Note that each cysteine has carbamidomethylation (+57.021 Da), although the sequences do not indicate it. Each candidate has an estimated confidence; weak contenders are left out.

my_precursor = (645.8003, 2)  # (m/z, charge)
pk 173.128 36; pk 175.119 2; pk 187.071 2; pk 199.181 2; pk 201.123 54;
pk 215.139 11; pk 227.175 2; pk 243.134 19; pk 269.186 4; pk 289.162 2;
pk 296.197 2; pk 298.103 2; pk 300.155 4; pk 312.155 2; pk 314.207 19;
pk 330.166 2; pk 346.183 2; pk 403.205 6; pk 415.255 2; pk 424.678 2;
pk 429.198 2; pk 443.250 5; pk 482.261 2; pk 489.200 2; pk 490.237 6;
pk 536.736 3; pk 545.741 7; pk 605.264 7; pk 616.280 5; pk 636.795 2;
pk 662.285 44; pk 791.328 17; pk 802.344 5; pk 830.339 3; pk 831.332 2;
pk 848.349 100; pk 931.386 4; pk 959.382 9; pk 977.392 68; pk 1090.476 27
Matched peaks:
175.119: y_1 +R
289.162: y_3 +GG
346.183: y_4 +G
403.205: y_5 +G
490.237: y_6 +S
605.264: y_7 +S(+27.99)
662.285: y_8 +G
791.328: y_9 +E
848.349: y_10 +G
424.678: y_10++
977.392: y_11 +E
489.200: y_11++
1090.476: y_12 +L
545.741: y_12++
201.123: b_2 +SL
314.207: b_3 +L
443.250: b_4 +E
830.339: y_10-H2O
959.382: y_11-H2O
536.736: y_12-H2O++
296.197: b_3-H2O
482.261: b_5-H2O
173.128: a_2
415.255: a_4
636.795: p-H2O++
187.071: internal EG
199.181: internal LL-CO
215.139: internal LE-CO
227.175: internal LL
243.134: internal LE
300.155: internal LEG
429.198: internal LEGE
Proposed sequence: SLLEGEGS(+27.99)SGGGGR - high
Modifications: formylation on S8
Formula: C50H83N17O23
Theoretical neutral mass: 1289.5848 Da
Error: +1.0 ppm
Explained intensity: 95%
Cleavages seen: 11 of 13
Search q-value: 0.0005
Protein's organism: Homo sapiens
Measured neutral mass: 1289.586 Da
Residues whose order the peaks leave open: S1-L2

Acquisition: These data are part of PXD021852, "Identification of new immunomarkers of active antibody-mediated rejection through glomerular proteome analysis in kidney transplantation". Taxon: Homo sapiens. The sample: material: laser-microdissected glomeruli from FFPE kidney allograft biopsy. The protease used was trypsin. Run on Orbitrap Fusion Lumos.